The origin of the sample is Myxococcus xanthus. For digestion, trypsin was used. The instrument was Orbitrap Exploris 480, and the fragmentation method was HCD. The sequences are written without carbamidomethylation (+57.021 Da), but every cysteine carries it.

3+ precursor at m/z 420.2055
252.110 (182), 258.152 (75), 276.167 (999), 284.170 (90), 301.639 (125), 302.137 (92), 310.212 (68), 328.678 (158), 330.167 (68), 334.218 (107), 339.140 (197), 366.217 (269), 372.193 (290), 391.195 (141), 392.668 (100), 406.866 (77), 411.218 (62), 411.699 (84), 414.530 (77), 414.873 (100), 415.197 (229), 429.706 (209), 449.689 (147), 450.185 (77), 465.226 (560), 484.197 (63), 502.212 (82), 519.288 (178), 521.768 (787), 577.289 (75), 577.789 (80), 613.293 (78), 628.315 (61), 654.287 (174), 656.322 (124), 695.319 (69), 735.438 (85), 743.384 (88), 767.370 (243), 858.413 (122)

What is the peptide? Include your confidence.
SELADSHKDTR
Confidence in the match: 0.99
Next best: nothing close

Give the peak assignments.
258.152 (y2-H2O); 276.167 (y2); 328.678 (y5²⁺); 330.167 (b3); 372.193 (y6²⁺); 391.195 (y3); 414.530 (precursor-NH3³⁺); 429.706 (y7²⁺); 465.226 (y8²⁺); 519.288 (y4); 521.768 (y9²⁺); 577.289 (y10-H2O²⁺); 577.789 (y10-H2O²⁺ 13C); 743.384 (y6); 858.413 (y7)

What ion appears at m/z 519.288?
The ion at m/z 519.288 is y4, corresponding to the last 4 residues (KDTR), charge 1+.

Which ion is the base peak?
The ion observed at m/z 276.167 is y2. It represents the last 2 residues (TR), charge 1+.

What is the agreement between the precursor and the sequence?
Referenced to the computed m/z of 420.2056, the error is -0.2 ppm.